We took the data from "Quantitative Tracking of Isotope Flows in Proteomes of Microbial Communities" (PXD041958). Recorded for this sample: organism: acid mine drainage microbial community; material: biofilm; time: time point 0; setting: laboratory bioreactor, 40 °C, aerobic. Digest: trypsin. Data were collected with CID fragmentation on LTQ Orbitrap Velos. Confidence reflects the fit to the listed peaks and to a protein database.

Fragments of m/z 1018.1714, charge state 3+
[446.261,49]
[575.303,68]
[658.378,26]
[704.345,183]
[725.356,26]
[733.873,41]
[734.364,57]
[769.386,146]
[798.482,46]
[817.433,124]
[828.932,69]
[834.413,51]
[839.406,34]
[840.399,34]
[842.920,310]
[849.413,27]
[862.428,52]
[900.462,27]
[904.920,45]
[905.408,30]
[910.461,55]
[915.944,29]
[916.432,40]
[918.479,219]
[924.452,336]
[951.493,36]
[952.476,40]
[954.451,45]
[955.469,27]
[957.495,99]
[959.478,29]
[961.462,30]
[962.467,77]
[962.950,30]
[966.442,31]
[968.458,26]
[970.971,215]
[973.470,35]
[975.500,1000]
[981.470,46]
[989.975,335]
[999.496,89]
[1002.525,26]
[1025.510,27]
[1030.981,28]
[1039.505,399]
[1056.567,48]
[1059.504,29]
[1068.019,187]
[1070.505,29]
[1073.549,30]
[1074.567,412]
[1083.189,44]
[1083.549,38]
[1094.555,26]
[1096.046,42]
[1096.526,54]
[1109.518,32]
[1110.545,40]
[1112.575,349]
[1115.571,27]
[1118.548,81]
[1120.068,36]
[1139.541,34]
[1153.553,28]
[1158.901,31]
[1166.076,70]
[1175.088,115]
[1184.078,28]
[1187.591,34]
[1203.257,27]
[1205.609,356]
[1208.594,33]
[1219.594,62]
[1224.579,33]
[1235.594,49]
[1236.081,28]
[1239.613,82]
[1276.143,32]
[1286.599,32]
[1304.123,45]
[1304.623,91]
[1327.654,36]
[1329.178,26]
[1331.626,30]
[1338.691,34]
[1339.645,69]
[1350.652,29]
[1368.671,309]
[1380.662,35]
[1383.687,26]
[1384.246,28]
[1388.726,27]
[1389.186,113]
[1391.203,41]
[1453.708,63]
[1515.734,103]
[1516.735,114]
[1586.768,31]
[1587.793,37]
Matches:
#1 GIVEGKYDHLPEQAFYMVGTIEEAVEK: very high
Chemical formula: C138H210N32O44S | Share of listed intensity explained: 80% | Observed mass: 3051.492 Da
Assignments:
- 975.500: y9
- 1074.567: y10
- 1039.505: b18²⁺
- 1205.609: y11
- 1112.575: b10
- 924.452: b16²⁺
- 989.975: b17²⁺
- 842.920: b15²⁺
- 1368.671: y12
- 918.479: y8
- 970.971: y17²⁺
- 1068.019: b19²⁺
- 704.345: y6
- 769.386: b14²⁺
- 817.433: y7
- 1175.088: b21²⁺
- 1516.735: y13+i
- 1389.186: b25²⁺
- 1515.734: y13
- 957.495: y9-H2O
- 1304.623: b23²⁺+i
- 999.496: b9
- 1239.613: b22²⁺
- 1118.548: b20²⁺
- 962.467: y17-NH3²⁺
- 1166.076: b21-H2O²⁺
- 1339.645: b24²⁺
- 575.303: y5
- 1453.708: b26²⁺
- 862.428: b8
- 834.413: b15-NH3²⁺
- 446.261: y4
- 1056.567: y10-H2O
- 981.470: b9-H2O
- 1304.123: b23²⁺
- 1096.046: y19²⁺
- 733.873: b13²⁺
- 1327.654: y23²⁺
- 1380.662: b25-NH3²⁺
- 1187.591: y11-H2O
- 1338.691: b12
- 1586.768: y14
- 915.944: b16-NH3²⁺
- 1350.652: y12-H2O
- 1059.504: b19-NH3²⁺
- 1030.981: b18-NH3²⁺
- 1153.553: y20²⁺
- 900.462: y8-H2O
- 849.413: y15-NH3²⁺
- 725.356: b13-NH3²⁺
- 1094.555: b10-H2O